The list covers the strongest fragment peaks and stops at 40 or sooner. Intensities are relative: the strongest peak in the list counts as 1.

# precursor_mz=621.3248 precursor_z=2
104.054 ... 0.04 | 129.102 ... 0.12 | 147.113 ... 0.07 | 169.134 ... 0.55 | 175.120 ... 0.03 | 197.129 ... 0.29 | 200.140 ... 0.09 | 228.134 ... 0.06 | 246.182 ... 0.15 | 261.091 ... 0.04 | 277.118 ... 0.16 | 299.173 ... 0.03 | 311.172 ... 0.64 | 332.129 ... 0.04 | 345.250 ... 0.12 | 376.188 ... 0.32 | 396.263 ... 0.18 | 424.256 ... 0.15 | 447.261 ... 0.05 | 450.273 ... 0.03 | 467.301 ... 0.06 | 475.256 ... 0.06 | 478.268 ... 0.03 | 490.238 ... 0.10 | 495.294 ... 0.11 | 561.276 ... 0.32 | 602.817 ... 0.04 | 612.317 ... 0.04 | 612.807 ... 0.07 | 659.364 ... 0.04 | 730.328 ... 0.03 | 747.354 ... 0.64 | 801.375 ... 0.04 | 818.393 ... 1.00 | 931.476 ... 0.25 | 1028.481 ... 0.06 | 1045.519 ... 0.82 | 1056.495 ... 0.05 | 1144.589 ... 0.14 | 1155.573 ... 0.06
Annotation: 175.120 y(1) +R, 490.238 y(4) +NSN, 561.276 y(5) +A, 747.354 y(6) +W, 818.393 y(7) +A, 931.476 y(8) +I, 1045.519 y(9) +N, 1144.589 y(10) +V, 197.129 b(2) +PV, 311.172 b(3) +N, 424.256 b(4) +I, 495.294 b(5) +A, 730.328 y(6)-NH3, 478.268 b(5)-NH3, 169.134 a(2), 396.263 a(4), 467.301 a(5), 612.317 precursor-H2O 2+, 612.807 precursor-NH3 2+, 200.140 NI-CO internal, 228.134 NI internal, 299.173 NIA internal
Match: PVNIAWANSNR
ID confidence: high
PTMs: none
Monoisotopic mass: 1240.6313 Da
Explained intensity: 79%
Cleavages seen: 8 of 10
Taxon: Methanococcus maripaludis
Cleavage: one end was not made by the enzyme
Residues whose order the peaks leave open: N8-N10

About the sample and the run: Organisms in this study: Nitratidesulfovibrio vulgaris str. Hildenborough and Methanococcus maripaludis S2. The proteins had been digested by trypsin. Mass spectrometer: Orbitrap Exploris 480. Fragmentation method: HCD.